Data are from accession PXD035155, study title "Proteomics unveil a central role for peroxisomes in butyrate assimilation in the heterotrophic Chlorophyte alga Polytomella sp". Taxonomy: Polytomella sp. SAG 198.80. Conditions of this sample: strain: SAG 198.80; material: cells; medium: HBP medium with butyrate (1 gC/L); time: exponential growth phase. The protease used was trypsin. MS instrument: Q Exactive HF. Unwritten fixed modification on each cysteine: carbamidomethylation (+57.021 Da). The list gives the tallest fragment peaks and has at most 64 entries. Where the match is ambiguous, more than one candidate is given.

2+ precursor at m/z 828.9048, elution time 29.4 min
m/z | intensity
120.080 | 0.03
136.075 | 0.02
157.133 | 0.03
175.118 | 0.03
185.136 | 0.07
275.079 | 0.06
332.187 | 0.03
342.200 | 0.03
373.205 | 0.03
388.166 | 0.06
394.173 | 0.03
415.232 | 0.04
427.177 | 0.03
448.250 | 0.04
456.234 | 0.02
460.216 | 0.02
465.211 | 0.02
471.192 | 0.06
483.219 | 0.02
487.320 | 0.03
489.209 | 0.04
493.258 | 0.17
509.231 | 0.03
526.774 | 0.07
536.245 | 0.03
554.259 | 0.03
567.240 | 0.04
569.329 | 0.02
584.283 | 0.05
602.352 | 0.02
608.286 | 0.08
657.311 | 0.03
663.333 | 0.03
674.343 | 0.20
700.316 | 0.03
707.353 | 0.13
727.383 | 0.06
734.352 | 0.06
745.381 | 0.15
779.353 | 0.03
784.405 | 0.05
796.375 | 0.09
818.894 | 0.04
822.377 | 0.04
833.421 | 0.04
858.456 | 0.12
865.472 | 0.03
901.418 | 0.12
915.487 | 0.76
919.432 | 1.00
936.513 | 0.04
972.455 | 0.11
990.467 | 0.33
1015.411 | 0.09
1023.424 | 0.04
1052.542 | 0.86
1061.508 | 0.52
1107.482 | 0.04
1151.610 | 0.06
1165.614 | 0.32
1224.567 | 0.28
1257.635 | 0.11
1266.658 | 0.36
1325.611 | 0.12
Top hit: AIFTYAAPDVDGTSTK [near certain]
Theoretical neutral mass: 1655.8043 Da | Matched intensity: 41% | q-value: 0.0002 | Source protein: Enoyl reductase (ER) domain-containing protein (PPAR00522_LOCUS9525, A0A7S0UZI6) | Observed mass: 1655.795 Da
Identified fragments:
mz,ion
120.080,imm. F
136.075,imm. Y
157.133,a_2
415.232,b_4-18
427.177,internal PDVD
460.216,y_9(2+)
483.219,internal FTYA
493.258,y_5
608.286,y_6
707.353,y_7
822.377,y_8
901.418,y_9-18
919.432,y_9
972.455,y_10-18
990.467,y_10
1061.508,y_11
1224.567,y_12
1325.611,y_13